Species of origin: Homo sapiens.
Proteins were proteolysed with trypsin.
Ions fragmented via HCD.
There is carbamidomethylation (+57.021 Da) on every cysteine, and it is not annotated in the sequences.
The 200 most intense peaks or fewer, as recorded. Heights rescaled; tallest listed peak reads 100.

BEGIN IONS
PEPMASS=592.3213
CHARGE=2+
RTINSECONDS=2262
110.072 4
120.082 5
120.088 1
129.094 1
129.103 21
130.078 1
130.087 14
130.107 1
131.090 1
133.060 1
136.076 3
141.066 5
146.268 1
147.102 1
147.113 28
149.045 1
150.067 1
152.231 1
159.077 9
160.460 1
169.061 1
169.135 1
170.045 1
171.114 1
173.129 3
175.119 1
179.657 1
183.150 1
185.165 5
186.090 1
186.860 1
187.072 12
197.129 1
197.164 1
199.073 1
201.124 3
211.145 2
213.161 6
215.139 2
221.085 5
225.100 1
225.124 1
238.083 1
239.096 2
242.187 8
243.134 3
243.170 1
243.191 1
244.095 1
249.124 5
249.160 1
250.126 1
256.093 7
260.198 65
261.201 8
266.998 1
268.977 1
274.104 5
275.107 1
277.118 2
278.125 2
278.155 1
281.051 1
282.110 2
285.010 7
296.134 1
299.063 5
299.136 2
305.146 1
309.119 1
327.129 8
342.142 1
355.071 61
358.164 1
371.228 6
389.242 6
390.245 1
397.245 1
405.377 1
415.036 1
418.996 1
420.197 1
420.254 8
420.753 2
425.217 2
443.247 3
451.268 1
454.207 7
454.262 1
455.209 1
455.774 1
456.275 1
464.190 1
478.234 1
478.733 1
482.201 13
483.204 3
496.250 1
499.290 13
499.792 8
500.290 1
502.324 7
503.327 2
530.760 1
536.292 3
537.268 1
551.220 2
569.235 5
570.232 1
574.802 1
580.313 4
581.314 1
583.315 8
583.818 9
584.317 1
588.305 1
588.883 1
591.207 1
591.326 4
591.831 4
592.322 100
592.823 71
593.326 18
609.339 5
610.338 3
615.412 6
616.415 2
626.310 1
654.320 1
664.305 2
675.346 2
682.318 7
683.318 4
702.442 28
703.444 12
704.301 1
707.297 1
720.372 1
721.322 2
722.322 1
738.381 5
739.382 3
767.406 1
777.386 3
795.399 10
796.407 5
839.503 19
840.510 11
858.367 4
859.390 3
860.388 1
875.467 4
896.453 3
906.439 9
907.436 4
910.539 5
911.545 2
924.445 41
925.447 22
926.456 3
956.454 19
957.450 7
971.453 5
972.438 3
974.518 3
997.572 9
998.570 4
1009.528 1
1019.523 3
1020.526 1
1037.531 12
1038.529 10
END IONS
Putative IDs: {"GQ[Deamidated]SAHSLLEIK": "secure, 99%"}
Monoisotopic mass: 1182.6245 Da | Precursor mass error: +3.0 ppm | From protein: Fibroblast growth factor 19 (FGF19, O95750) | Organism: Homo sapiens | Order taken from the database: G1-Q2
Ions assigned: 110.072 -> immonium H, 129.103 -> y1-H2O, 130.087 -> y1-NH3, 130.107 -> y1-H2O isotope, 131.090 -> y1-NH3 isotope, 147.113 -> y1, 159.077 -> a2, 169.061 -> b2-H2O, 170.045 -> b2-NH3, 173.129 -> SL-CO internal, 187.072 -> b2, 201.124 -> SL internal, 215.139 -> LE-CO internal, 225.100 -> HS internal, 225.124 -> LE-H2O internal, 242.187 -> y2-H2O, 243.134 -> LE internal, 243.170 -> y2-NH3, 243.191 -> y2-H2O isotope, 256.093 -> b3-H2O, 260.198 -> y2, 261.201 -> y2 isotope, 274.104 -> b3, 275.107 -> b3 isotope, 278.125 -> SAH-H2O internal, 296.134 -> SAH internal, 327.129 -> b4-H2O, 371.228 -> y3-H2O, 389.242 -> y3, 390.245 -> y3 isotope, 420.254 -> y7^2+, 420.753 -> y7^2+ isotope, 451.268 -> HSLL internal, 454.207 -> a5, 455.209 -> a5 isotope, 455.774 -> y8^2+, 456.275 -> y8^2+ isotope, 464.190 -> b5-H2O, 482.201 -> b5, 483.204 -> b5 isotope, 499.290 -> y9^2+, 499.792 -> y9^2+ isotope, 500.290 -> y9^2+ 2nd isotope, 502.324 -> y4, 503.327 -> y4 isotope, 551.220 -> b6-H2O, 569.235 -> b6, 583.315 -> p-H2O^2+, 583.818 -> p-H2O^2+ isotope, 584.317 -> p-H2O^2+ 2nd isotope, 592.322 -> p^2+, 592.823 -> p^2+ isotope, 593.326 -> p^2+ 2nd isotope, 615.412 -> y5, 616.415 -> y5 isotope, 654.320 -> a7, 664.305 -> b7-H2O, 682.318 -> b7, 683.318 -> b7 isotope, 702.442 -> y6, 703.444 -> y6 isotope, 767.406 -> a8, 777.386 -> b8-H2O, 795.399 -> b8, 796.407 -> b8 isotope, 839.503 -> y7, 840.510 -> y7 isotope, 896.453 -> a9, 906.439 -> b9-H2O, 907.436 -> b9-H2O isotope, 910.539 -> y8, 911.545 -> y8 isotope, 924.445 -> b9, 925.447 -> b9 isotope, 926.456 -> b9 2nd isotope, 997.572 -> y9, 998.570 -> y9 isotope, 1019.523 -> b10-H2O, 1020.526 -> b10-H2O isotope, 1037.531 -> b10, 1038.529 -> b10 isotope